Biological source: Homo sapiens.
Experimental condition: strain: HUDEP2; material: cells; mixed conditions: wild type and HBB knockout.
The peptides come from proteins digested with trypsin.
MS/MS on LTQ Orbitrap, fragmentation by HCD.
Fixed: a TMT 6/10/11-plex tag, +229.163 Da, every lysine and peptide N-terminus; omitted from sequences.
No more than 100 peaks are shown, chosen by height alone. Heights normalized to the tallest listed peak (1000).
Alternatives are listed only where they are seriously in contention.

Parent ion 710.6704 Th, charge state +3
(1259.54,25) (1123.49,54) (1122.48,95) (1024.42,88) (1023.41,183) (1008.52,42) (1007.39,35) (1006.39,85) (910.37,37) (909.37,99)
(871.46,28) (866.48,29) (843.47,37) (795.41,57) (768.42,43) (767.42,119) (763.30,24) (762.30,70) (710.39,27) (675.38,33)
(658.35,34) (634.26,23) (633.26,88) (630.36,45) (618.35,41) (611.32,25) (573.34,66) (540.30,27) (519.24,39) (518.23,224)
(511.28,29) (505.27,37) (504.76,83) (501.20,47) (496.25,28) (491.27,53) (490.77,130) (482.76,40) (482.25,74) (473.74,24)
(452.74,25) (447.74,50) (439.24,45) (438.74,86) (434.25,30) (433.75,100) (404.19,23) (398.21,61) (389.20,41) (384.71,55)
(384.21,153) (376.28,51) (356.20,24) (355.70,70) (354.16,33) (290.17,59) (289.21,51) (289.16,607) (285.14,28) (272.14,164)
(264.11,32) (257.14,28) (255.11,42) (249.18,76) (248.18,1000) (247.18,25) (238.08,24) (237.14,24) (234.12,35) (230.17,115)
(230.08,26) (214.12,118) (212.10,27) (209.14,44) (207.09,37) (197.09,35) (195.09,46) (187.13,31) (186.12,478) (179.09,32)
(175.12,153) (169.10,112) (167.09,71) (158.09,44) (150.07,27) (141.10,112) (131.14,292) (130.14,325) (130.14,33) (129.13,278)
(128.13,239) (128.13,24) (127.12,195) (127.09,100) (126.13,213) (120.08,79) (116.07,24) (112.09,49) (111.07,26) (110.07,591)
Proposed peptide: NVGHSFHVNFEDNDNR
Est. probability: 0.99
Modifications: only the fixed ones | Mass error: +0.8 ppm | Intensity explained: 53% | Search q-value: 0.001 | Residues the ladder does not order: N1-F6
Assigned peaks: 175.12 is y1 +R | 289.16 is y2 +N | 404.19 is y3 +D | 518.23 is y4 +N | 633.26 is y5 +D | 762.30 is y6 +E | 909.37 is y7 +F | 1023.41 is y8 +N | 1122.48 is y9 +V | 1259.54 is y10 +H | 871.46 is b6 | 1008.52 is b7 +H | 504.76 is b7^2 | 611.32 is b9^2 +VN | 158.09 is y1-NH3 | 272.14 is y2-NH3 | 501.20 is y4-NH3 | 1006.39 is y8-NH3 | 496.25 is b7-NH3^2 | 843.47 is a6 | 110.07 is immonium H | 112.09 is immonium R-NH3 | 120.08 is immonium F | 230.17 is tag ion | 126.13 is tag reporter | 127.12 is tag reporter | 128.13 is tag reporter | 128.13 is tag reporter | 129.13 is tag reporter | 130.14 is tag reporter | 130.14 is tag reporter | 131.14 is tag reporter | 111.07 is immonium H M+1 | 290.17 is y2 M+1 | 505.27 is b7^2 M+1 | 519.24 is y4 M+1 | 634.26 is y5 M+1 | 763.30 is y6 M+1 | 910.37 is y7 M+1 | 1007.39 is y8-NH3 M+1 | 1024.42 is y8 M+1 | 1123.49 is y9 M+1